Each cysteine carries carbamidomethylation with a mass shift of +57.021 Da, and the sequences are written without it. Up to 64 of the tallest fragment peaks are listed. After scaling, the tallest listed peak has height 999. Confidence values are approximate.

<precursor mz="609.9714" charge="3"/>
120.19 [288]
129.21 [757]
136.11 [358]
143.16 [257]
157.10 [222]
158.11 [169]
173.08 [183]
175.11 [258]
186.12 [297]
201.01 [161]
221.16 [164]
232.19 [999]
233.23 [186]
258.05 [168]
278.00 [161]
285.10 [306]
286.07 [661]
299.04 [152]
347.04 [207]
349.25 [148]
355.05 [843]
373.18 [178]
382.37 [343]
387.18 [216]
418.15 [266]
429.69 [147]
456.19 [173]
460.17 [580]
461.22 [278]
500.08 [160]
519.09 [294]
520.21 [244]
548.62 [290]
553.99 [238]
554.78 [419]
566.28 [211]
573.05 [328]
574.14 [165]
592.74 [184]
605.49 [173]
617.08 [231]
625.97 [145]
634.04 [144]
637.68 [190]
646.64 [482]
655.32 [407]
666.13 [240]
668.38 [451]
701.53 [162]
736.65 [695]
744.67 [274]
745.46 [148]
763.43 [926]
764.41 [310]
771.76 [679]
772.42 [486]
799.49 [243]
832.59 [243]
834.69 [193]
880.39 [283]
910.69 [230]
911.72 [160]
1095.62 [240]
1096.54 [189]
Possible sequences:
  DGIAYNVGKFPFTAN[+0.9840]GR (prob. 0.98)
Formula: C83H122N22O25; Monoisotopic mass: 1826.8951 Da; Precursor error: -1.5 ppm; Order not fixed by the main ion series: D1-G2, Y5-V7, G8-K9, A14-N15
Fragment ions:
120.19 [288] (imm. F)
129.21 [757] (none)
136.11 [358] (imm. Y)
143.16 [257] (none)
157.10 [222] (y1-H2O)
158.11 [169] (none)
173.08 [183] (b2)
175.11 [258] (y1)
186.12 [297] (none)
201.01 [161] (none)
221.16 [164] (none)
232.19 [999] (y2)
233.23 [186] (none)
258.05 [168] (a3)
278.00 [161] (none)
285.10 [306] (none)
286.07 [661] (b3)
299.04 [152] (none)
347.04 [207] (y3 or y9³⁺)
349.25 [148] (none)
355.05 [843] (none)
373.18 [178] (none)
382.37 [343] (y7²⁺)
387.18 [216] (none)
418.15 [266] (y4)
429.69 [147] (none)
456.19 [173] (y8²⁺)
460.17 [580] (b9²⁺)
461.22 [278] (none)
500.08 [160] (none)
519.09 [294] (y5)
520.21 [244] (none)
548.62 [290] (y10²⁺)
553.99 [238] (none)
554.78 [419] (none)
566.28 [211] (none)
573.05 [328] (none)
574.14 [165] (none)
592.74 [184] (none)
605.49 [173] (none)
617.08 [231] (none)
625.97 [145] (none)
634.04 [144] (none)
637.68 [190] (none)
646.64 [482] (none)
655.32 [407] (b12²⁺ or y12²⁺)
666.13 [240] (y6)
668.38 [451] (none)
701.53 [162] (none)
736.65 [695] (y13²⁺)
744.67 [274] (none)
745.46 [148] (none)
763.43 [926] (y7)
764.41 [310] (y7 13C)
771.76 [679] (y14²⁺)
772.42 [486] (none)
799.49 [243] (none)
832.59 [243] (none)
834.69 [193] (none)
880.39 [283] (none)
910.69 [230] (none)
911.72 [160] (none)
1095.62 [240] (y10)
1096.54 [189] (y10 13C)

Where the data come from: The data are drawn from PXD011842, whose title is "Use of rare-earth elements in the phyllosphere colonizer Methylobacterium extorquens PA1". Taxonomy: Methylorubrum extorquens PA1. Sample conditions: strain: PA1; material: bacterial cells. The protease used was trypsin. For these measurements the instrument was Orbitrap Fusion and fragmentation was done by HCD. Fragment m/z values are accurate only to about 0.5.